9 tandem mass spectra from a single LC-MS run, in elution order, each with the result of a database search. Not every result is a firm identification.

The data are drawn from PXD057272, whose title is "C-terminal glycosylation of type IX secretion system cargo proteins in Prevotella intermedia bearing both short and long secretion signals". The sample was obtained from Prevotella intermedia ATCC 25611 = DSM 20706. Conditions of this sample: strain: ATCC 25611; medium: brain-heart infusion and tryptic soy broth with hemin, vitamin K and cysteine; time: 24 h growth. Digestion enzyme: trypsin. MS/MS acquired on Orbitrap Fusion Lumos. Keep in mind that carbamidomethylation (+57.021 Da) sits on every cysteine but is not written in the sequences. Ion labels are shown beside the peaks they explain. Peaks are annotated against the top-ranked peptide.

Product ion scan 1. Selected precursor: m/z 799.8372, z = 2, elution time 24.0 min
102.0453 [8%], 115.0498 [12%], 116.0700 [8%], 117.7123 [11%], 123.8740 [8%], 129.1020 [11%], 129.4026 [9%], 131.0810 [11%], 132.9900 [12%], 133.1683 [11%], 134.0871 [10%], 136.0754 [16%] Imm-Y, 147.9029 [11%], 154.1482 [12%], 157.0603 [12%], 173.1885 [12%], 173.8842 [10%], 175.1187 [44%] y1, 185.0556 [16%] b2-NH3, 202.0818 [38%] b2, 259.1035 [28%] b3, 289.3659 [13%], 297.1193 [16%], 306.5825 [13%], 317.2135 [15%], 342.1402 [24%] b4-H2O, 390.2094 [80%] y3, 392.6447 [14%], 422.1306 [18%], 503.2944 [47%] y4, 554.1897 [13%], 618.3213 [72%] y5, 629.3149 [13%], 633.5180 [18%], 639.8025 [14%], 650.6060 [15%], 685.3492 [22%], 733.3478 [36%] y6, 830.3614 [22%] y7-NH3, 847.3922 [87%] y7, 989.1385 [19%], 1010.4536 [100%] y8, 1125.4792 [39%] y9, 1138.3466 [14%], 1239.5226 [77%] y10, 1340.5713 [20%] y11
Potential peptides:
#1 SNGTNDYNDDINTR (99%)
Calculated mass: 1597.6605 Da
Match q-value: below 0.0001
Measured neutral mass: 1597.660 Da
Residues whose order the peaks leave open: S1-N2, N12-T13

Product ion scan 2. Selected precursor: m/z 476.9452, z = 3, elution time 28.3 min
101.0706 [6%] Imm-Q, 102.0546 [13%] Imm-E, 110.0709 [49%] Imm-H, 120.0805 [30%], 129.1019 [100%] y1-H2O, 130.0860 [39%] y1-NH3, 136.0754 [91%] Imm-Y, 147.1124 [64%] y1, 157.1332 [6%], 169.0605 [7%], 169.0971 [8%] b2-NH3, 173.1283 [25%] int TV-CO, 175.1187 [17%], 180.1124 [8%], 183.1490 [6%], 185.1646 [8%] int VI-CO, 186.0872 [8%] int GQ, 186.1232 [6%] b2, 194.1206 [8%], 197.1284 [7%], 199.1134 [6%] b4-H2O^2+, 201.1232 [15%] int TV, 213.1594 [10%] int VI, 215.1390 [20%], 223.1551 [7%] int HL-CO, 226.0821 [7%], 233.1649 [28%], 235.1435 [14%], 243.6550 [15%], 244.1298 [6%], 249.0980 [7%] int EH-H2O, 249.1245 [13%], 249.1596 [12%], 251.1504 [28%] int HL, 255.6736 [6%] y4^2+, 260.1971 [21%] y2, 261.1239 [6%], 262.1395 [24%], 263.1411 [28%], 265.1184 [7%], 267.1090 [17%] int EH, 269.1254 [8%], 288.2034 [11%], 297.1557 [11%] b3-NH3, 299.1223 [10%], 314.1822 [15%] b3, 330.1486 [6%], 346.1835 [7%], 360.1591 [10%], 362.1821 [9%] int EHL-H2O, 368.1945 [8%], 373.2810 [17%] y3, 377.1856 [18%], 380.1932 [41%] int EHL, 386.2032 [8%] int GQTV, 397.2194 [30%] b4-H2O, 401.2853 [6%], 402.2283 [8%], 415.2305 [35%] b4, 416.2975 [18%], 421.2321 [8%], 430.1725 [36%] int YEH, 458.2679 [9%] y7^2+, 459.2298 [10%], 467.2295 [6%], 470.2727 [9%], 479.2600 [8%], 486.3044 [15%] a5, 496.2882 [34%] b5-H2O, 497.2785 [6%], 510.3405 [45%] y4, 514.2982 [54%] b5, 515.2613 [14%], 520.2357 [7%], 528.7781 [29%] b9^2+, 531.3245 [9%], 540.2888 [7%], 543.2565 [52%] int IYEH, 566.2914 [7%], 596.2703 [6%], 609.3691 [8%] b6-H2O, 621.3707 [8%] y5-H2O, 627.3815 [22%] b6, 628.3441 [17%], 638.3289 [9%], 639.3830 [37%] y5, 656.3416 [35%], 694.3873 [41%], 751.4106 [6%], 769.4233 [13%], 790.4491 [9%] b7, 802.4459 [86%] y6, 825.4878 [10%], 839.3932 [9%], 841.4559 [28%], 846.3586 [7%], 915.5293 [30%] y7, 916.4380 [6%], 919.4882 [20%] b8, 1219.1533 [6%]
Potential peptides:
#1 KGQTVIYEHLLK (99%)
Calculated mass: 1427.8136 Da
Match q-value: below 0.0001
Measured neutral mass: 1427.814 Da
Residues whose order the peaks leave open: K1-G2

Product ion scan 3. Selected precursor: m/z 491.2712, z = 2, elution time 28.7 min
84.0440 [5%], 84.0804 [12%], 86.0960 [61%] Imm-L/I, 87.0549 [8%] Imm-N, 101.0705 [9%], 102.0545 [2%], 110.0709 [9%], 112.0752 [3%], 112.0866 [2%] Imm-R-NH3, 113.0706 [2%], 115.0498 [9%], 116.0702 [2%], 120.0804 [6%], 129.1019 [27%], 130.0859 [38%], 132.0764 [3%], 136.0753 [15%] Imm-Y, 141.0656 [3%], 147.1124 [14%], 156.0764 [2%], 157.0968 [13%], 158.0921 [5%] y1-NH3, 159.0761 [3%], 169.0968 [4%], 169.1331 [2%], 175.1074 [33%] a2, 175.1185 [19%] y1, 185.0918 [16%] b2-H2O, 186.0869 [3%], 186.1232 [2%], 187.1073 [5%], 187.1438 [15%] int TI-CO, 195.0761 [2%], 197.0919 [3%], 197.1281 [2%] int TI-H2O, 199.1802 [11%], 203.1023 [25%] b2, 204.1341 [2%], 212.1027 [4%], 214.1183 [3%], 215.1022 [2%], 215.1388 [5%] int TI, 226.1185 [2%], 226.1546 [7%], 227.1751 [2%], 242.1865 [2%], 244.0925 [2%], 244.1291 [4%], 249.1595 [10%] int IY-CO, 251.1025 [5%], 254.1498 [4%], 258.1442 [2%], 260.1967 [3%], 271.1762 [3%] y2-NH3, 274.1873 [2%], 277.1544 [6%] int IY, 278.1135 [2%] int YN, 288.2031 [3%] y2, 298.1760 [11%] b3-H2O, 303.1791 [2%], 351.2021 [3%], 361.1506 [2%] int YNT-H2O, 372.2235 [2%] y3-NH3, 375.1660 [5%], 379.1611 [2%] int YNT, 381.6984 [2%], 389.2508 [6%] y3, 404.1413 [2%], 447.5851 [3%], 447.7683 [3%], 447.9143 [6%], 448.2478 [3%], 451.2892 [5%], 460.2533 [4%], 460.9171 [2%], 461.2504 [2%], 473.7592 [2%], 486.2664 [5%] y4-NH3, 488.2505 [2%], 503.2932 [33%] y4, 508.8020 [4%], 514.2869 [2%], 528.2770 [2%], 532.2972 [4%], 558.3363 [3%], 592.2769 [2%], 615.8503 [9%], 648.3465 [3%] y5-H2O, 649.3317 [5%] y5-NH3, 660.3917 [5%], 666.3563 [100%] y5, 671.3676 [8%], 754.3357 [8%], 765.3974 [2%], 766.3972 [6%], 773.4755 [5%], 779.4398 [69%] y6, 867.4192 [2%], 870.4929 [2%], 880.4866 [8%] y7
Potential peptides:
#1 TTIYNTLR (99%)
Calculated mass: 980.5291 Da
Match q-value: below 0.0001
Measured neutral mass: 980.528 Da
Residues whose order the peaks leave open: none

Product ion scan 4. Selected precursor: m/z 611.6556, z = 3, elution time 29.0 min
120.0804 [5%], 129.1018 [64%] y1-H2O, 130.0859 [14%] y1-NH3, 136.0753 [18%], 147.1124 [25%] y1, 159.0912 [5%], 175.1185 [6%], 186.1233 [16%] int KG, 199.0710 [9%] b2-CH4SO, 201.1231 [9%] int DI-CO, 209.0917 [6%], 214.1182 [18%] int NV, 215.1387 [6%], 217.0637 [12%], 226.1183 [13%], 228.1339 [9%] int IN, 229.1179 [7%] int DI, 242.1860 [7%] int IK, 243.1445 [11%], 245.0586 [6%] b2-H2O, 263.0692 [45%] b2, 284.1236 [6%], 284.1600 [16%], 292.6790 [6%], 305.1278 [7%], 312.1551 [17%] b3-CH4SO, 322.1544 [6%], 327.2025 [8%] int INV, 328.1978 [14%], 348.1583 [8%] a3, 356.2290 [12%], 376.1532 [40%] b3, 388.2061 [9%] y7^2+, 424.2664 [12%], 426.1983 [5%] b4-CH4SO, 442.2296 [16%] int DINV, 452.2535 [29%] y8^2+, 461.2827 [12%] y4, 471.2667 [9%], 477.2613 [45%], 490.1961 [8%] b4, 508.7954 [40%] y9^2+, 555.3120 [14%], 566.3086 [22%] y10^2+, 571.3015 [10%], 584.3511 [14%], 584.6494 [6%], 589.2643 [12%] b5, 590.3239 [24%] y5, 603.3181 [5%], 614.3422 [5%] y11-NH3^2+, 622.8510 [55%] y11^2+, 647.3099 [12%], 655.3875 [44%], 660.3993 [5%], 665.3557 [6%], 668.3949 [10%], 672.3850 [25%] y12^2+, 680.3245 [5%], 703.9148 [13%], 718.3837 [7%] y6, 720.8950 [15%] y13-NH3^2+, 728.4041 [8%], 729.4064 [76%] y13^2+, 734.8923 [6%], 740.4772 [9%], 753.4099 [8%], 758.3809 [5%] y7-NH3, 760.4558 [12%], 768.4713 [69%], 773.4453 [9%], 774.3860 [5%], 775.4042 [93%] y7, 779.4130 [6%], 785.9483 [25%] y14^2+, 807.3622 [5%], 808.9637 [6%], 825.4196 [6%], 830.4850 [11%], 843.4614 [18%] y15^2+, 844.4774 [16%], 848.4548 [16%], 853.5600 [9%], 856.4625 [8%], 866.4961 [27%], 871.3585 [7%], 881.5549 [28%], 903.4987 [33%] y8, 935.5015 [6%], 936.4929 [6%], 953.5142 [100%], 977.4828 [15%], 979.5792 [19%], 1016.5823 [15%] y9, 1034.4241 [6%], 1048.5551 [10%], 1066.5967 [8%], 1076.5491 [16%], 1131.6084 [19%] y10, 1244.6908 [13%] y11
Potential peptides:
#1 M[Oxidation]DINVLDIKGQETGRK (99%)
Calculated mass: 1831.9462 Da
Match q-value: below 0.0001
Measured neutral mass: 1831.945 Da
Residues whose order the peaks leave open: T13-R15

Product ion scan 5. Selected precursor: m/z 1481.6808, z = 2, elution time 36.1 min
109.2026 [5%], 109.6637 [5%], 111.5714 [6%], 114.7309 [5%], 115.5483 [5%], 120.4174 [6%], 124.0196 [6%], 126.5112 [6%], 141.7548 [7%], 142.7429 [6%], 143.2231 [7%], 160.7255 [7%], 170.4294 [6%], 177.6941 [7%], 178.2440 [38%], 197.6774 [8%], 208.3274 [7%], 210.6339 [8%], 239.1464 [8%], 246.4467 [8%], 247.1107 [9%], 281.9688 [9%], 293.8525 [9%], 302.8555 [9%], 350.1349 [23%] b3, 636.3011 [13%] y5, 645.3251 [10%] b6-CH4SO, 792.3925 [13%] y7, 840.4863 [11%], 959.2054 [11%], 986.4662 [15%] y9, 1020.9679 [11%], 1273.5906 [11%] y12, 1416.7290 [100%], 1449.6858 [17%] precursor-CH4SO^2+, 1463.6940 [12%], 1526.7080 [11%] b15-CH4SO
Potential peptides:
#1 YDALVM[Oxidation]VDESHSAGVVGETGHGVSELCK (60%)
Measured neutral mass: 2961.347 Da

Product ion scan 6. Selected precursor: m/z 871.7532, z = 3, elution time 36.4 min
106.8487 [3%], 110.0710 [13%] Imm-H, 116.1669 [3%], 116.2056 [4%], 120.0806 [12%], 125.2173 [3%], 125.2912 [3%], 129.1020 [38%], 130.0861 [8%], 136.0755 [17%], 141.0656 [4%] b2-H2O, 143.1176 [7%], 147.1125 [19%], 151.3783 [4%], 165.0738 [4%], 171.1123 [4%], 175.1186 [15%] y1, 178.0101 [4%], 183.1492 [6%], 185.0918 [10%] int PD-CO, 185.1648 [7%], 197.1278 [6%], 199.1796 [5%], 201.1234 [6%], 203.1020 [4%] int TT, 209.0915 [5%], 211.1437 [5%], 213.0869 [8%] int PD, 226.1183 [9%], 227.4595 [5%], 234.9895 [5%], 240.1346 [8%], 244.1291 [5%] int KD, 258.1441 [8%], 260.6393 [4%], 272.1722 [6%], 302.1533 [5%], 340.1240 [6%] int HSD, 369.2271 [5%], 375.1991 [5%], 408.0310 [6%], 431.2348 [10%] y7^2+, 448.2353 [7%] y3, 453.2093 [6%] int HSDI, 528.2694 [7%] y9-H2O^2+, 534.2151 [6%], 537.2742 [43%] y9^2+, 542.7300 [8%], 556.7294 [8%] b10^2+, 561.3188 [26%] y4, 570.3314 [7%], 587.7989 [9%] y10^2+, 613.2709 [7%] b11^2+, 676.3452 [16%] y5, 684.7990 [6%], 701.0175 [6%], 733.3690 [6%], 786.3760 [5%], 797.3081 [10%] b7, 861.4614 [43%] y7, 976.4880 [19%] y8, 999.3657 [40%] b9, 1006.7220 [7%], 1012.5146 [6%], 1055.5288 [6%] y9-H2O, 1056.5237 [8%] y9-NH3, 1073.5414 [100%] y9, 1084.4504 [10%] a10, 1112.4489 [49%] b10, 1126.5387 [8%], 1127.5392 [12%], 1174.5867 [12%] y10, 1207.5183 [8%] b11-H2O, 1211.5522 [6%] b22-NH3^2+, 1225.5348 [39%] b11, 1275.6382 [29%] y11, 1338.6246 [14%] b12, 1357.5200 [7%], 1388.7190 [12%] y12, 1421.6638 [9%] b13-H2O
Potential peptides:
#1 ASEENEHSDIIITTPDGKDILCR (99%)
Calculated mass: 2612.2388 Da
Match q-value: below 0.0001
Measured neutral mass: 2612.238 Da
Residues whose order the peaks leave open: A1-H7, S8-D9, G17-K18, L21-C22

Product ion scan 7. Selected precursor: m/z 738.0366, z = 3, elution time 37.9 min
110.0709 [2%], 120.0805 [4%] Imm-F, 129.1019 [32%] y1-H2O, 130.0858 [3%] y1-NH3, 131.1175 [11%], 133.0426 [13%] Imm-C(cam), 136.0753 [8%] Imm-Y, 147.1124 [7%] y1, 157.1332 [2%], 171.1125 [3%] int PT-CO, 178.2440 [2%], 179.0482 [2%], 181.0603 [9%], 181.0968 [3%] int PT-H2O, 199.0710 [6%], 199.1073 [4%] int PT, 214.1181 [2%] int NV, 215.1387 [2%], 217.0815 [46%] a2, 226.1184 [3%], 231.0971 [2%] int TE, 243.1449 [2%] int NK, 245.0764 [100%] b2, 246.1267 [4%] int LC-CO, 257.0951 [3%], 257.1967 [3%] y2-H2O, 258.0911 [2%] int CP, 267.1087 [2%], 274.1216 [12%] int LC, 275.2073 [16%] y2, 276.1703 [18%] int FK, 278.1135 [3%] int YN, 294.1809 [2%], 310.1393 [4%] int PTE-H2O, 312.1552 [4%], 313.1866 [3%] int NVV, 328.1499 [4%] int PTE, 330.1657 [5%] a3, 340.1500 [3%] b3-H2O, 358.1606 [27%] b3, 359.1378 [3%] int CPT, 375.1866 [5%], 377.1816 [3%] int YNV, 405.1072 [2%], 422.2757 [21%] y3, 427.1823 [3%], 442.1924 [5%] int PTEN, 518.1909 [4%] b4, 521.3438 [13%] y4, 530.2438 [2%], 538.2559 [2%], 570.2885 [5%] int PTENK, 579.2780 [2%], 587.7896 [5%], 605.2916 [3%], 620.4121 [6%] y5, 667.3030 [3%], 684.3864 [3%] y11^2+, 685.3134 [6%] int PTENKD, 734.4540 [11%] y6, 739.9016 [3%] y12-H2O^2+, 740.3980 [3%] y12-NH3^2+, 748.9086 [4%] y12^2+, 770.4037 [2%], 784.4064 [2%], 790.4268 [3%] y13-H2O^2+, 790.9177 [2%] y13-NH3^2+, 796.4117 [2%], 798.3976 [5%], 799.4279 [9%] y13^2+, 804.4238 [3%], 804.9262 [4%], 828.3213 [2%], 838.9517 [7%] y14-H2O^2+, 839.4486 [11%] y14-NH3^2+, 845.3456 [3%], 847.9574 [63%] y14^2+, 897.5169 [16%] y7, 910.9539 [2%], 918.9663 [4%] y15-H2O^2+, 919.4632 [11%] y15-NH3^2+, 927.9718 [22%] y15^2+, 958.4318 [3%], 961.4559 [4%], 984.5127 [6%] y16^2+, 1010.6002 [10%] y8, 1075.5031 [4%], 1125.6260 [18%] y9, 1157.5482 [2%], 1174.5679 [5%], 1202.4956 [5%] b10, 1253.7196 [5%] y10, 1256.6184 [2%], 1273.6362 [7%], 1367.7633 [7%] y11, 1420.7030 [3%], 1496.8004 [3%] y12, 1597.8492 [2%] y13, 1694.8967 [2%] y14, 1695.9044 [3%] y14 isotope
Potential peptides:
#1 DELCPTENKDIYNVVFKK (99%)
Calculated mass: 2211.0882 Da
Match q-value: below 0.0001
Measured neutral mass: 2211.088 Da
Residues whose order the peaks leave open: D1-E2

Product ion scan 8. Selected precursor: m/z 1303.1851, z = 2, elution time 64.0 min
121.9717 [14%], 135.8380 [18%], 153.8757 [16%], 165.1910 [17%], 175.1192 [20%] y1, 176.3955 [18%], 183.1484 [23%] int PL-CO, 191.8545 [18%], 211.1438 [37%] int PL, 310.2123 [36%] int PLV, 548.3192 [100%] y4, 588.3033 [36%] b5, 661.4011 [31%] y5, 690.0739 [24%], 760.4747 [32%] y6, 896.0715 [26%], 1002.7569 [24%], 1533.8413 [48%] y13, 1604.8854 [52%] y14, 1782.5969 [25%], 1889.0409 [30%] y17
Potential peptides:
#1 YDPLVENGIAENAVFNVVLPYIR (90%)
Calculated mass: 2604.3588 Da
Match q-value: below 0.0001
Measured neutral mass: 2604.356 Da
Residues whose order the peaks leave open: Y1-V5, N7-I9, E11-V17, P20-I22

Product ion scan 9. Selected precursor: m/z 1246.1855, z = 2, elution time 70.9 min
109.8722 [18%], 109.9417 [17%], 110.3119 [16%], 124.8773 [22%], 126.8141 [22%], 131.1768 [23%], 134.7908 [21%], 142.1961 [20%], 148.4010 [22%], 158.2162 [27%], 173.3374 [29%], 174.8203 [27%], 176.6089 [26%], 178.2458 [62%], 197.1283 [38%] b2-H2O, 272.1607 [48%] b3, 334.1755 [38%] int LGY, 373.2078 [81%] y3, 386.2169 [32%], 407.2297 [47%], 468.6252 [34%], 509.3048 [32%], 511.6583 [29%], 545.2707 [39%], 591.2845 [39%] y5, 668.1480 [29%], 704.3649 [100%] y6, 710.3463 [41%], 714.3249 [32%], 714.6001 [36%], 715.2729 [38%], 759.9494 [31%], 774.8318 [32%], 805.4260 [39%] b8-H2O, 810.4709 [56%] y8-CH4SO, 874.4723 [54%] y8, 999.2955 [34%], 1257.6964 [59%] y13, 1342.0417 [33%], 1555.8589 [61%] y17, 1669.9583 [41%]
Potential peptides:
#1 TLGYIGAFLGGAIAGAALGILM[Oxidation]APEK (90%)
Calculated mass: 2490.3556 Da
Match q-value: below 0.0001
Measured neutral mass: 2490.356 Da
Residues whose order the peaks leave open: T1-G3, Y4-L9, G10-I13, A14-L18, G19-I20, M22-A23, P24-K26